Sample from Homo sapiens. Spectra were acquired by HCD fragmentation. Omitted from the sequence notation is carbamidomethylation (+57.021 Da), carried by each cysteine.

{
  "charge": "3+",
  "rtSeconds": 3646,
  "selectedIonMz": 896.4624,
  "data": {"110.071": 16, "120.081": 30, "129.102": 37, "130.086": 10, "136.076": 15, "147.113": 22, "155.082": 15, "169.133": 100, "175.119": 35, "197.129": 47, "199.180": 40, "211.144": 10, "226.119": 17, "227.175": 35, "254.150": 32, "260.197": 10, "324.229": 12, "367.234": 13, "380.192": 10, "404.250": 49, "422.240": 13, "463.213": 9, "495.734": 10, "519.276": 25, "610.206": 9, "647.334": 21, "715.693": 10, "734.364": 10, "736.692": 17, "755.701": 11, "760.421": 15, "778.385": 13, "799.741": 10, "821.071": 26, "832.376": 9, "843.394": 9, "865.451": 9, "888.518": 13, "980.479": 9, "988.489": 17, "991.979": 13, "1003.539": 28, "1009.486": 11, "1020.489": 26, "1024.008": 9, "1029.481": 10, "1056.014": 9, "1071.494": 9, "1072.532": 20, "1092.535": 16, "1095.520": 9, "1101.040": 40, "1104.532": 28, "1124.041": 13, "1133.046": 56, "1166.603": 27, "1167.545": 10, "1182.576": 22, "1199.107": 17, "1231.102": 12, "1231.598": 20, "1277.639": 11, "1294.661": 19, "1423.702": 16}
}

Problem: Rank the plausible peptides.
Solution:
  ILPVGPAGGNQM[Oxidation]LEQYDKLQDGSIK: almost certain, 99%

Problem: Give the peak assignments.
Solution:
- 147.113: y1
- 260.197: y2
- 404.250: y4
- 519.276: y5
- 647.334: y6
- 760.421: y7
- 888.518: y8
- 1003.539: y9
- 1166.603: y10
- 1294.661: y11
- 1423.702: y12
- 991.979: y17++
- 1020.489: y18++
- 1056.014: y19++
- 1104.532: y20++
- 1133.046: y21++
- 1182.576: y22++
- 1231.102: y23++
- 821.071: y23+++
- 227.175: b2
- 324.229: b3
- 129.102: y1-H2O
- 130.086: y1-NH3
- 1277.639: y11-NH3
- 988.489: y18-CH4SO++
- 1024.008: y19-CH4SO++
- 1072.532: y20-CH4SO++
- 1095.520: y20-H2O++
- 1101.040: y21-CH4SO++
- 1124.041: y21-H2O++
- 1199.107: y23-CH4SO++
- 199.180: a2
- 155.082: internal-GP
- 169.133: internal-PV-CO
- 197.129: internal-PV
- 211.144: internal-LP
- 226.119: internal-GPA
- 254.150: internal-PVG
- 367.234: internal-LPVG
- 422.240: internal-PVGPA
- 136.076: Y immonium
- 1231.598: y23++ M+1